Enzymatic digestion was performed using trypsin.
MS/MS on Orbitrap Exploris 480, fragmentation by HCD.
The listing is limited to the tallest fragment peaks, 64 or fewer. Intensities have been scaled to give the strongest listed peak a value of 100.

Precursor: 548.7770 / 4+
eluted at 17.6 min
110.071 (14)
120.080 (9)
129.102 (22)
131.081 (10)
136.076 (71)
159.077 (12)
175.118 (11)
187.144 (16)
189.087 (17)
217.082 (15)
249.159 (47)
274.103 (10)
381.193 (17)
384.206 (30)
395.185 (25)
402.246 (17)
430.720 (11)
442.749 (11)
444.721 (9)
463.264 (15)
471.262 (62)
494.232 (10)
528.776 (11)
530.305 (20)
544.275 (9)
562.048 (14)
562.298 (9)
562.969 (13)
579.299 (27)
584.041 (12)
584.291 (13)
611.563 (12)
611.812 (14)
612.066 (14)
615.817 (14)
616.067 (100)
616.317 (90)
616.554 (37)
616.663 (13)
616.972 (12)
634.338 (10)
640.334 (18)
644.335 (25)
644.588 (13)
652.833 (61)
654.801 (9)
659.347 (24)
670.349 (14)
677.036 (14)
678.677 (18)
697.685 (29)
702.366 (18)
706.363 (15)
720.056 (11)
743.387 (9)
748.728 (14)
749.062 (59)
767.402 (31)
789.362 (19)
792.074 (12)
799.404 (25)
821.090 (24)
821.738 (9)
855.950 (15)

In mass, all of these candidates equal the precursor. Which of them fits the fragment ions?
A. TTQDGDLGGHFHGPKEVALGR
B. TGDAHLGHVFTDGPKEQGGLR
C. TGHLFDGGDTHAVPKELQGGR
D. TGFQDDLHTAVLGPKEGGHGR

B.

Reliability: 99%
Ions assigned:
- 110.07: imm(H)
- 120.08: imm(F)
- 131.08: a2
- 159.08: b2
- 175.12: y1
- 274.10: b3
- 384.21: int(HVF)
- 395.19: b8++
- 402.25: y4
- 442.75: y8++
- 444.72: b9++
- 471.26: y9++
- 528.78: y10++
- 530.31: y5
- 544.28: prec-H2O++++
- 579.30: y11++
- 640.33: y18+++
- 652.83: y12++
- 654.80: b13++
- 659.35: y6
- 678.68: y19+++
- 697.69: y20+++
- 702.37: y13++
- 789.36: b8
- 799.40: y15++
- 855.95: y16++